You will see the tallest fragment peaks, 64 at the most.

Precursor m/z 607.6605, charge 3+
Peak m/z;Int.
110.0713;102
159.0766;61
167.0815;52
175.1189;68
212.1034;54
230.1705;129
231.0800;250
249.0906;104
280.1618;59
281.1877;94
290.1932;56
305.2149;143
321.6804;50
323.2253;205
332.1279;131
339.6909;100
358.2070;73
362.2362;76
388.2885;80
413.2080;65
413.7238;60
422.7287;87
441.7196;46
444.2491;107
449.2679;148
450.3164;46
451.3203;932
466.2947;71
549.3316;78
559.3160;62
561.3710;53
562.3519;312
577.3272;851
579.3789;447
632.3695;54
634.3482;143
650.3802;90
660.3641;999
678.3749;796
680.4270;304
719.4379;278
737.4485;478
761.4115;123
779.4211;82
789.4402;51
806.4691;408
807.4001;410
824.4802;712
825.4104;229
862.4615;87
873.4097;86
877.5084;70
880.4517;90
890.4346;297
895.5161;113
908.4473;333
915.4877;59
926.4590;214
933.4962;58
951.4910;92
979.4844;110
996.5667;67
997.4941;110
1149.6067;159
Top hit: [+304.2071]-GSQTM[+15.9949]TASGTQK[+304.2071]
Chance of being right: 0.99
Close rivals: none
Mods: a TMTpro tag on the N-terminus, oxidation on M5 and a TMTpro tag on K12; Molecular formula: C62[13C]14H131N17[15N]4O27S; Monoisotopic mass: 1819.9595 Da; Mass error: +0.1 ppm; Share of listed intensity explained: 77%; Backbone bonds with an ion: 11 of 11; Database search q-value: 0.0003; Species: Rattus norvegicus; Neutral mass: 1819.960 Da; Order taken from the database: none
Peak labels: 451.3203: y1; 579.3789: y2; 290.1932: y2++; 680.4270: y3; 737.4485: y4; 824.4802: y5; 895.5161: y6; 996.5667: y7; 362.2362: b1; 449.2679: b2; 577.3272: b3; 678.3749: b4; 825.4104: b5; 926.4590: b6; 997.4941: b7; 561.3710: y2-H2O; 562.3519: y2-NH3; 719.4379: y4-H2O; 806.4691: y5-H2O; 877.5084: y6-H2O; 559.3160: b3-H2O; 660.3641: b4-H2O; 761.4115: b5-CH4SO; 807.4001: b5-H2O; 862.4615: b6-CH4SO; 908.4473: b6-H2O; 933.4962: b7-CH4SO; 979.4844: b7-H2O; 549.3316: a3; 650.3802: a4; 159.0766: internal AS; 231.0800: internal TM[+15.9949]-H2O; 249.0906: internal TM[+15.9949]; 305.2149: tag ion

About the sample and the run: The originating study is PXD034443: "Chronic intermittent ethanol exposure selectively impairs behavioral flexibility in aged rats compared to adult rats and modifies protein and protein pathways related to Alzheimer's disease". Origin (species): Rattus norvegicus. Sample details: material: hippocampus; time: young adult (8 weeks old at start); tmt mix: ethanol gavage and water gavage rats; fraction: 4. The proteins had been digested by trypsin. MS used: Q Exactive HF.